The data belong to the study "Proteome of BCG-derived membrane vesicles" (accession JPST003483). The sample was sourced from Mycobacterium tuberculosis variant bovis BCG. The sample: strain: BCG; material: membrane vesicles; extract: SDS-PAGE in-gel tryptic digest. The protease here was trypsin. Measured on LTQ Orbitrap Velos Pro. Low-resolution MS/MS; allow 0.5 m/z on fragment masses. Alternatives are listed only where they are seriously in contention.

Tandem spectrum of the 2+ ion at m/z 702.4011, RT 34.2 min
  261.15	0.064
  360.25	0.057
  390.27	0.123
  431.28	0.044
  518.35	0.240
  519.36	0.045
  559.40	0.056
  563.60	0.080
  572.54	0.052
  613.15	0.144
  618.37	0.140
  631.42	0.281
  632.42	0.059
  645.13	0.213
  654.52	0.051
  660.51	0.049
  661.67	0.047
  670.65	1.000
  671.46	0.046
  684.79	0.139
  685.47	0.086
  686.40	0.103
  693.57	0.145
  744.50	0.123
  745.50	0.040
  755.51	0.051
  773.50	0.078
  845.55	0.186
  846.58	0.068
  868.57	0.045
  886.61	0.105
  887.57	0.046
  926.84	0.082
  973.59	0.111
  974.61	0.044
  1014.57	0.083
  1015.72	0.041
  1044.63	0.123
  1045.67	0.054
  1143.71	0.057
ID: LFVAQTLLQTNR 0.99
Theoretical neutral mass: 1402.7932 Da; Precursor error: -4.0 ppm; Backbone bonds with an ion: 8 of 11; Taxon: Mycobacterium tuberculosis
Labelled peaks:
261.15,b2
360.25,b3
390.27,y3
431.28,b4
518.35,y4
519.36,y4 13C
559.40,b5
563.60,y10-H2O^2+
572.54,y10^2+
631.42,y5
660.51,b6
693.57,precursor-H2O^2+
744.50,y6
755.51,b7-H2O
773.50,b7
845.55,y7
846.58,y7 13C
868.57,b8-H2O
886.61,b8
887.57,b8 13C
973.59,y8
974.61,y8 13C
1014.57,b9
1015.72,b9 13C
1044.63,y9
1045.67,y9 13C
1143.71,y10